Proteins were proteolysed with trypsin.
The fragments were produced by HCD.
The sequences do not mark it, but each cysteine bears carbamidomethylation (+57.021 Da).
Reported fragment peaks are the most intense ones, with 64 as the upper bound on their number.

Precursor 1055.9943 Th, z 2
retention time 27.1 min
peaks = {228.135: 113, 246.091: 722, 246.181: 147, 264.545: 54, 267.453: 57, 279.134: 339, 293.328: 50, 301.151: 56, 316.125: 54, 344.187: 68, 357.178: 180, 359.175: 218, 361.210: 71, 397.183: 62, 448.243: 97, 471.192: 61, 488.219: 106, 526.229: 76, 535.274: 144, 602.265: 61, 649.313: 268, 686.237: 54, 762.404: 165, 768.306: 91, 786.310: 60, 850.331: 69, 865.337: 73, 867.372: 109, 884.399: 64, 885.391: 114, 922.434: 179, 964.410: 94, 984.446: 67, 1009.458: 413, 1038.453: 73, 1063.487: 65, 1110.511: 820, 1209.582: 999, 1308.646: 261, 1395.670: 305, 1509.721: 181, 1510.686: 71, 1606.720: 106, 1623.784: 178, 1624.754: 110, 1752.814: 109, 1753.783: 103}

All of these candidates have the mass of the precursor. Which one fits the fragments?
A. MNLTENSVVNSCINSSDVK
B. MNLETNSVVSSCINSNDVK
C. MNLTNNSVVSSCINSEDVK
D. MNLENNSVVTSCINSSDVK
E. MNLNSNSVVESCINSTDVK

MNLENNSVVTSCINSSDVK, option D. The b and y ion matches total 11 for A, 7 for B, 5 for C, 19 for D and 5 for E.

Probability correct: 99%
Peak identities: {"228.14": "int NL", "246.09": "b2", "246.18": "y2", "301.15": "int NSV", "316.13": "int NNS", "344.19": "y3-NH3", "357.18": "int NLE", "359.18": "b3", "361.21": "y3", "448.24": "y4", "471.19": "b4-NH3", "488.22": "b4", "535.27": "y5", "602.27": "b5", "649.31": "y6", "762.40": "y7", "786.31": "b7-NH3", "884.40": "b8-H2O", "885.39": "b8-NH3", "922.43": "y8", "984.45": "b9-NH3", "1009.46": "y9", "1110.51": "y10", "1209.58": "y11", "1308.65": "y12", "1395.67": "y13", "1509.72": "y14", "1606.72": "y15-NH3", "1623.78": "y15", "1752.81": "y16"}